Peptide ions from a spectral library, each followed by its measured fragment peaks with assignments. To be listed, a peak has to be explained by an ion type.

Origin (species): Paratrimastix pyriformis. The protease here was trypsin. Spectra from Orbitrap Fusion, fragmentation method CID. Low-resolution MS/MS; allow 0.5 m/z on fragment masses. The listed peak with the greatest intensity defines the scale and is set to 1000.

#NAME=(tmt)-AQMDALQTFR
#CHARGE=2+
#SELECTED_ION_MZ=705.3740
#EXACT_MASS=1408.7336
|Ion m/z|Relative intensity|annotation|
|:---|:---|:---|
|273.25|44|a_1|
|301.29|93|b_1|
|305.23|33|y_2-NH3|
|322.29|25|y_2|
|401.41|24|a_2|
|406.20|42|y_3-NH3|
|423.25|32|y_3|
|429.33|115|b_2|
|430.16|23|b_2 iso1|
|532.30|24|a_3|
|551.24|30|y_4|
|560.43|66|b_3|
|664.44|46|y_5|
|675.39|1000|b_4|
|696.56|296|parent-H2O(2+)|
|735.46|992|y_6|
|746.44|195|b_5|
|831.56|28|a_6|
|850.52|92|y_7|
|859.47|228|b_6|
|959.60|21|a_7|
|981.67|136|y_8|
|987.65|179|b_7|
|1088.72|76|b_8|
|1091.68|29|y_9-H2O|
|1109.71|190|y_9|
|1217.78|41|b_9-H2O|
Confidence in the match: 0.99

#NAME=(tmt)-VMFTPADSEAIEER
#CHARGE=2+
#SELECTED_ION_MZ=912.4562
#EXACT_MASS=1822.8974
|Ion m/z|Relative intensity|annotation|
|:---|:---|:---|
|301.28|96|a_1|
|304.10|98|y_2|
|329.37|247|b_1|
|460.31|287|b_2|
|607.27|288|b_3|
|617.39|171|y_5|
|680.40|73|a_4|
|690.48|60|b_4-H2O|
|708.39|574|b_4|
|833.43|1000|y_7|
|834.53|52|y_7 iso1|
|848.55|48|a_6|
|876.54|104|b_6|
|903.54|328|parent-H2O(2+)|
|991.56|633|b_7|
|1116.64|683|y_10|
|1207.70|159|b_9|
|1217.79|414|y_11|
|1260.84|40|b_10-H2O|
|1278.85|105|b_10|
|1364.77|319|y_12|
|1391.83|122|b_11|
|1495.92|586|y_13|
|1520.84|206|b_12|
|1649.90|129|b_13|
Confidence in the match: 0.99

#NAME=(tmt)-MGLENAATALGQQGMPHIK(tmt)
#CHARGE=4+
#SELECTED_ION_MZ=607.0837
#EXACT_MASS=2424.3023
|Ion m/z|Relative intensity|annotation|
|:---|:---|:---|
|313.93|89|y_3(2+)|
|362.48|308|y_4(2+)|
|376.31|78|y_1|
|423.46|143|b_6(2+)|
|427.98|251|y_5(2+)|
|456.55|172|y_6(2+)|
|458.93|112|b_7(2+)|
|489.40|78|y_2|
|509.44|112|b_8(2+)|
|531.35|26|b_3|
|536.02|1000|b_9-H2O(2+)|
|544.73|205|b_9(2+)|
|584.45|201|y_8(2+)|
|613.10|189|y_9(2+)|
|629.93|45|b_11(2+)|
|660.41|44|b_4|
|669.68|552|y_10(2+)|
|705.17|144|y_11(2+)|
|723.41|180|y_4|
|724.50|68|y_4 iso1|
|755.68|206|y_12(2+)|
|757.89|58|b_13(2+)|
|774.40|49|b_5|
|782.13|121|y_13-H2O(2+)|
|786.85|414|b_14(2+)|
|791.02|36|y_13(2+)|
|845.47|51|b_6|
|852.12|113|b_15(2+)|
|916.45|40|b_7|
|1088.62|35|b_9|
Confidence in the match: 0.99